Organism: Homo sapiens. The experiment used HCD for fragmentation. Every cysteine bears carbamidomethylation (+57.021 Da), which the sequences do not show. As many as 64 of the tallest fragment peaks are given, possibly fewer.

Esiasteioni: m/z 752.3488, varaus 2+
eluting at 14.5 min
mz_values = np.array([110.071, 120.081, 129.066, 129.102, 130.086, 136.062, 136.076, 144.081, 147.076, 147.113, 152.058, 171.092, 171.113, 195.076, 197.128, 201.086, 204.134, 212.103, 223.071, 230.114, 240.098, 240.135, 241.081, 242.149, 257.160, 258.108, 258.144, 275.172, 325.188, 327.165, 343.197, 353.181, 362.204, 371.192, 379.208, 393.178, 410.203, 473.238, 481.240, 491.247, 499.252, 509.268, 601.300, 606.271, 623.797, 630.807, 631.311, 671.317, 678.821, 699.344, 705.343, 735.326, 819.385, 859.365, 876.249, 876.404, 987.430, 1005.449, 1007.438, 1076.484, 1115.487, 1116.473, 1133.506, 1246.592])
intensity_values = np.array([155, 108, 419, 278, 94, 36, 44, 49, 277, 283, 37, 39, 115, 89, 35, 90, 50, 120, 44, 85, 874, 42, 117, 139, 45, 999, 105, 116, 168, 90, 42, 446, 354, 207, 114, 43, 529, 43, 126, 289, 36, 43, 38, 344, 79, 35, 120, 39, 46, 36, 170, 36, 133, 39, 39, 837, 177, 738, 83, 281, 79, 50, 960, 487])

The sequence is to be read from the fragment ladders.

Converting the precursor at m/z 752.3488 (2+) to neutral mass gives 1502.683 Da.

For the y series, read from the C-terminus and start from water plus a proton (19.018):
y1 147.113: +128.095 = K
y2 275.172: +128.059 = Q
y3 362.204: +87.032 = S
y4 491.247: +129.043 = E
y5 606.271: +115.024 = D
y6 705.343: +99.072 = V
y7 819.385: +114.042 = N
y8 876.404: +57.019 = G
y9 1005.449: +129.045 = E
y10 1076.484: +71.035 = A
y11 1133.506: +57.022 = G
y12 1246.592: +113.086 = L/I
Whole peptide (MH+) minus the last y ion: 257.10 = maybe A + W, or C(+57.02) + P, or E + Q; order not shown

b series, read from the N-terminus, starting from a proton (1.007):
b2 258.108: +257.101 = maybe A + W, or C(+57.02) + P, or E + Q; order not shown
b3 371.192: +113.084 = L/I
b? 499.252: +128.060 = maybe Q, or A + G; order not shown

Result: [257.101]LGAEGNVDESQK, incomplete where a mass is shown. Leu and Ile weigh the same, so both are written L.

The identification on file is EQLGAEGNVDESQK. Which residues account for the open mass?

257.101 = EQ (calculated 257.101)
The whole peptide comes to 1502.685 Da, against 1502.683 measured.

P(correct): 0.99
Assigned peaks: 147.113 y1, 275.172 y2, 362.204 y3, 491.247 y4, 606.271 y5, 705.343 y6, 819.385 y7, 876.404 y8, 1005.449 y9, 1076.484 y10, 1133.506 y11, 1246.592 y12, 623.797 y12++, 258.108 b2, 371.192 b3, 499.252 b5, 129.102 y1-H2O, 130.086 y1-NH3, 257.160 y2-H2O, 258.144 y2-NH3, 473.238 y4-H2O, 987.430 y9-H2O, 1115.487 y11-H2O, 1116.473 y11-NH3, 678.821 y13-H2O++, 240.098 b2-H2O, 241.081 b2-NH3, 353.181 b3-H2O, 481.240 b5-H2O, 230.114 a2, 343.197 a3, 129.066 int GA, 171.113 int LG, 201.086 int AE, 242.149 int QL